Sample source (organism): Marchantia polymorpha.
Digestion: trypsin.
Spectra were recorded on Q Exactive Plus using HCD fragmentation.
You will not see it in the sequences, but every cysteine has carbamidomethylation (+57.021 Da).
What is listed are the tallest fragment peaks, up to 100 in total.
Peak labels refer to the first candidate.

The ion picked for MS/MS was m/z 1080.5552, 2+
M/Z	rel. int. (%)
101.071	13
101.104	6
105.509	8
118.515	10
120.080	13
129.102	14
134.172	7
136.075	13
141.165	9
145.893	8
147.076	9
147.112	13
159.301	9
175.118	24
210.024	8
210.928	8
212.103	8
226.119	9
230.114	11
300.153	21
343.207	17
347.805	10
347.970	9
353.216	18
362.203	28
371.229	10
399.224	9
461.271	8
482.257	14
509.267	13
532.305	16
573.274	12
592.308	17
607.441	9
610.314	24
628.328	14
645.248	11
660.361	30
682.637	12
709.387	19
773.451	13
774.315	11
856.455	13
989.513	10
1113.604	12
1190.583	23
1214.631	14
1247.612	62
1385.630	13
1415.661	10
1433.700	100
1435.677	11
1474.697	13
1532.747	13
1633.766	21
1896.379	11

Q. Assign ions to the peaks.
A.
147.112 y1+ +K
362.203 y4+ +GSA
461.271 y5+ +V
532.305 y6+ +A
660.361 y8+ +GA
773.451 y9+ +I
989.513 y11+ +TD
1190.583 y13+ +SN
1247.612 y14+ +G
1433.700 y15+ +W
1532.747 y16+ +V
300.153 b3+ +ELG
399.224 b4+ +V
628.328 b6+ +QT
129.102 y1-H2O+
1415.661 y15-H2O+
509.267 b5-H2O+
610.314 b6-H2O+
709.387 b7-H2O+
371.229 a4+
212.103 int QT-H2O
230.114 int QT
101.071 immonium Q

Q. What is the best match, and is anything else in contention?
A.
#1 ELGVQTVWGSNTDIGAAVGSAK (secure, 99%)

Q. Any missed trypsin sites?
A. Zero missed sites.

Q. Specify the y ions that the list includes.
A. y1, y4, y5, y6, y8, y9, y11, y13, y14, y15 and y16.

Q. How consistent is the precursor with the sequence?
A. The calculated m/z comes out at 1080.5502, for an error of +4.6 ppm.